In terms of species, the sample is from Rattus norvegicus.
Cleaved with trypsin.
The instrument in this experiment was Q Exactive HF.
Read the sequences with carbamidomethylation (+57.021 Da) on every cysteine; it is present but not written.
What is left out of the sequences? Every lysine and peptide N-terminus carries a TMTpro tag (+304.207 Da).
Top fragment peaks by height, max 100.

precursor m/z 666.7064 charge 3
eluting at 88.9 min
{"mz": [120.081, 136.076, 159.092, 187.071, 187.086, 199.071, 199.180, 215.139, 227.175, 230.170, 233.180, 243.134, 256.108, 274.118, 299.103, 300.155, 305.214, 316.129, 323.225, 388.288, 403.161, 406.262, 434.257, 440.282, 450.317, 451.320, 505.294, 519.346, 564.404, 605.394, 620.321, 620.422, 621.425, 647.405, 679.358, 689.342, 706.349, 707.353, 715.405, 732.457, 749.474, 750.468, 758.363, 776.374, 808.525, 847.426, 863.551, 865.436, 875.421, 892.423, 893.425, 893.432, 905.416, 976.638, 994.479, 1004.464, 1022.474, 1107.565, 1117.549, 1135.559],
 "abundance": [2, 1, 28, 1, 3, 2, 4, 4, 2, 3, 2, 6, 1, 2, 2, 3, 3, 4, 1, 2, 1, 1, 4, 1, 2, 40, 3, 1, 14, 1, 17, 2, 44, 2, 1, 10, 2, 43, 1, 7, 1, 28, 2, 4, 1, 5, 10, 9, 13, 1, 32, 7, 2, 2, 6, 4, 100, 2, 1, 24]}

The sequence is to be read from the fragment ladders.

A precursor at m/z 666.7064 with charge 3+ means a neutral mass of 1997.097 Da.

y ladder as read from the C-terminus, with water plus a proton (19.018) as the base:
y1 451.320: +432.302 = K(+304.21)
y2 564.404: +113.084 = L/I
y3 621.425: +57.021 = G
y4 750.468: +129.043 = E
y5 863.551: +113.083 = L/I
y6 976.638: +113.087 = L/I
Going from the last y ion to the whole peptide (MH+): 1021.47 = unidentified residues

Reading from the N-terminal end, the b series starts at a proton (1.007):
b1 434.257: +433.250 = E with the terminal +304.21
b2 505.294: +71.037 = A
b3 620.321: +115.027 = D
b4 707.353: +87.032 = S
b5 893.432: +186.079 = W
b6 1022.474: +129.042 = E
b7 1135.559: +113.085 = L/I

The spectrum matches EADSWEIIEGLK, whose calculated mass is 1997.097 Da. The mass differences alone cannot distinguish L from I.

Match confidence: 99%
Peak assignments:
  451.320 y1
  564.404 y2
  621.425 y3
  750.468 y4
  863.551 y5
  976.638 y6
  434.257 b1
  505.294 b2
  620.321 b3
  707.353 b4
  893.432 b5
  1022.474 b6
  1135.559 b7
  732.457 y4-H2O
  689.342 b4-H2O
  875.421 b5-H2O
  1004.464 b6-H2O
  1117.549 b7-H2O
  406.262 a1
  679.358 a4
  865.436 a5
  994.479 a6
  1107.565 a7
  187.071 int. AD
  199.180 int. II-CO
  215.139 int. EI-CO
  227.175 int. II
  243.134 int. EI
  256.108 int. SW-H2O
  274.118 int. SW
  300.155 int. IEG
  316.129 int. WE
  403.161 int. SWE
  159.092 W immonium
  305.214 tag ion